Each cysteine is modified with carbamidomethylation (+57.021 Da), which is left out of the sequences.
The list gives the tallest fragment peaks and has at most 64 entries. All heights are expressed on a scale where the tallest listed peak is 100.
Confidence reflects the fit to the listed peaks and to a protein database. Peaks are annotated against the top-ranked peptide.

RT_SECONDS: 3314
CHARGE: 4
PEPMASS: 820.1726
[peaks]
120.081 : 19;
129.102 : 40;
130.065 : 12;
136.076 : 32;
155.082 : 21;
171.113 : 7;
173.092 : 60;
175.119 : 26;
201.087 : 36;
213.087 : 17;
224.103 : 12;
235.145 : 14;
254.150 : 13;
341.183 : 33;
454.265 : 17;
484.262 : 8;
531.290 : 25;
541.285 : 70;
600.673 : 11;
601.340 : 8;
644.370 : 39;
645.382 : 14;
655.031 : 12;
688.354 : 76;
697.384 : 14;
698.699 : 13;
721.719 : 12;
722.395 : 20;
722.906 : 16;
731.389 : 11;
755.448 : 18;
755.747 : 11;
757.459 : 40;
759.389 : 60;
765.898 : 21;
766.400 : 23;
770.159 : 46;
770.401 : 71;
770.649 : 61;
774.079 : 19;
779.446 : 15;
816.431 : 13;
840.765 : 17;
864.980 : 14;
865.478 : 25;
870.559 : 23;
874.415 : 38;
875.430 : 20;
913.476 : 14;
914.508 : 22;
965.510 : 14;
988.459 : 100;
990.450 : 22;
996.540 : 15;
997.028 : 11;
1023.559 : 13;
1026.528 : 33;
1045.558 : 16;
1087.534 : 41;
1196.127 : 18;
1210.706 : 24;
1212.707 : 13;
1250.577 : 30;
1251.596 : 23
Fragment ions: 120.081 -> F immonium; 136.076 -> Y immonium; 173.092 -> a2; 175.119 -> y1; 201.087 -> b2; 341.183 -> internal-PDK; 454.265 -> internal-PDKI; 484.262 -> y4; 541.285 -> y5; 688.354 -> y6; 759.389 -> y7; 874.415 -> y8; 988.459 -> y9; 1026.528 -> y28+++; 1087.534 -> y10; 1250.577 -> y11
Best match: AEPDKIEAFRASLSKLGDVYVNDAFGTAHR 90%
Mods: none; Monoisotopic mass: 3276.6527 Da; Mass error: +2.6 ppm; Protein match: Phosphoglycerate kinase 2 (PGK2, P07205)

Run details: Species of origin: Homo sapiens. Proteins were digested with trypsin. Note that fragmentation was by HCD.